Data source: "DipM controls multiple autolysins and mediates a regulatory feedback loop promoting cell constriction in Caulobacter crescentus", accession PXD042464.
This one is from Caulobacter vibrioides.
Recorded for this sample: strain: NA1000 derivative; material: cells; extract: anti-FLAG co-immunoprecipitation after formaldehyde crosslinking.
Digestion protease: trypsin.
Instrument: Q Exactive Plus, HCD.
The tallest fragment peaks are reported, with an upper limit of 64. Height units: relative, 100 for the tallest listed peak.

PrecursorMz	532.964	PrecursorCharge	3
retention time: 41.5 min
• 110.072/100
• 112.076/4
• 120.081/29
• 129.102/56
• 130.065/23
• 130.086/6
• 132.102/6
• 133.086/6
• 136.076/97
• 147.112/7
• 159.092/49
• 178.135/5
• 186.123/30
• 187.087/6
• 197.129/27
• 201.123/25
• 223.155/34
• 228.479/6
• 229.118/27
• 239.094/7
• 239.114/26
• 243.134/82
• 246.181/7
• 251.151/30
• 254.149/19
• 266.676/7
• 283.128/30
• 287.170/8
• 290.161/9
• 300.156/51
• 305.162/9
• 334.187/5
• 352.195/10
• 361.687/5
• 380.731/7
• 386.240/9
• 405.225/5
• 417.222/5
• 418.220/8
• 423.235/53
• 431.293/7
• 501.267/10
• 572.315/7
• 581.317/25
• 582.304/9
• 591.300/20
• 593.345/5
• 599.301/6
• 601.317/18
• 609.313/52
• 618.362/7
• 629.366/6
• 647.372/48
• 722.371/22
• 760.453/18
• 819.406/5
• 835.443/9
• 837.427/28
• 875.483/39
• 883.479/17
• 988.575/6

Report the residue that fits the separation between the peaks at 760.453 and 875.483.
The two peaks differ by 115.030; this matches aspartate (D), residue mass 115.027.

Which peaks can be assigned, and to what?
y1 = 147.112 | y2 = 246.181 | y4 = 431.293 | y5++ = 266.676 | y6 = 647.372 | y7 = 760.453 | y7++ = 380.731 | y8 = 875.483 | y9 = 988.575 | b2 = 239.114 | b3 = 352.195 | b4 = 423.235 | b5 = 609.313 | b5++ = 305.162 | b7 = 837.427 | y1-H2O = 129.102 | y1-NH3 = 130.086 | y6-H2O = 629.366 | b3-H2O = 334.187 | b4-H2O = 405.225 | b5-H2O = 591.300 | b7-H2O = 819.406 | a5 = 581.317 | int(TGK) = 287.170 | int(TGKV) = 386.240 | immonium H = 110.072 | immonium W = 159.092

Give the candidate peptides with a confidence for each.
* HTLAWLDLDTGKVK: very strong